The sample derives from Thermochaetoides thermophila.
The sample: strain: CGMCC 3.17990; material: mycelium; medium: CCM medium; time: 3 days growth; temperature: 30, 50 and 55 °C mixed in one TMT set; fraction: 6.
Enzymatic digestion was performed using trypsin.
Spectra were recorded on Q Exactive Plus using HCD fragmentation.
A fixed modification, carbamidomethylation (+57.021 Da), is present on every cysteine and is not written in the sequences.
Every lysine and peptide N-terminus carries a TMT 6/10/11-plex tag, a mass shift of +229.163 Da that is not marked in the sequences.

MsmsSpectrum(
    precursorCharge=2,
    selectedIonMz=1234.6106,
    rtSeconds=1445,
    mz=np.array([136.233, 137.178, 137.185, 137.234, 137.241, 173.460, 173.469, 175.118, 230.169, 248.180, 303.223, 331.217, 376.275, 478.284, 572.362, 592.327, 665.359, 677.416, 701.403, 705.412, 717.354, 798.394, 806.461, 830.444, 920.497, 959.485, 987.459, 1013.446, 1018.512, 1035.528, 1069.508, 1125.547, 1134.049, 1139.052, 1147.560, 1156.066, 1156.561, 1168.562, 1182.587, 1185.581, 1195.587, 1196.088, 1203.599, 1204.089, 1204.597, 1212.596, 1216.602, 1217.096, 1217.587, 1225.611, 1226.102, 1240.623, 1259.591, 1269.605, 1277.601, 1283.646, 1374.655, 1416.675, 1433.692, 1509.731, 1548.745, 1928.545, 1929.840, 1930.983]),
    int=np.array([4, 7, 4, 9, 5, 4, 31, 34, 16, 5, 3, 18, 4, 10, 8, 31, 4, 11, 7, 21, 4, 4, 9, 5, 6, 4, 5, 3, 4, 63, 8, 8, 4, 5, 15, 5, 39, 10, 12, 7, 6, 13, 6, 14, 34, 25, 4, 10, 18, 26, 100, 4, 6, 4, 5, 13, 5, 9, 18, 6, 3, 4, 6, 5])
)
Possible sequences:
* TFNITNDFTPEEEEQIRR: 99%
Modified residues: only the fixed ones | Chemical formula: C104[13C]4H167N28[15N]O37 | Monoisotopic mass: 2467.2182 Da | Error: -4.7 ppm | Backbone bonds with an ion: 14 of 17 | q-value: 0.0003 | Protein: E3 ubiquitin ligase complex SCF subunit (CTHT_0027110, G0S6W5) | Position in protein: 143-160 | Precursor neutral mass: 2467.207 Da | Stretches of unproven order: P10-E11, Q15-R17
Ion assignments:
| m/z | ion |
|---|---|
| 1226.10 | prec-NH3++ |
| 1035.53 | b7 |
| 175.12 | y1 |
| 592.33 | b3 |
| 1225.61 | prec-H2O++ |
| 705.41 | b4 |
| 331.22 | b1 |
| 1433.69 | y11 |
| 230.17 | cleaved tag |
| 1147.56 | b17++ |
| 1283.65 | b9 |
| 1182.59 | b8 |
| 677.42 | a4 |
| 1168.56 | y9-NH3 |
| 478.28 | b2 |
| 1416.68 | y11-NH3 |
| 806.46 | b5 |
| 572.36 | y4 |
| 1069.51 | y17++ |
| 701.40 | y5 |
| 1185.58 | y9 |
| 920.50 | b6 |
| 1509.73 | b11 |
| 1139.05 | b17-NH3++ |
| 830.44 | y6 |
| 987.46 | y16-NH3++ |
| 717.35 | y11++ |
| 1269.61 | y10-NH3 |
| 959.49 | y7 |
| 1018.51 | b7-NH3 |
| 303.22 | a1 |
| 1548.75 | y12 |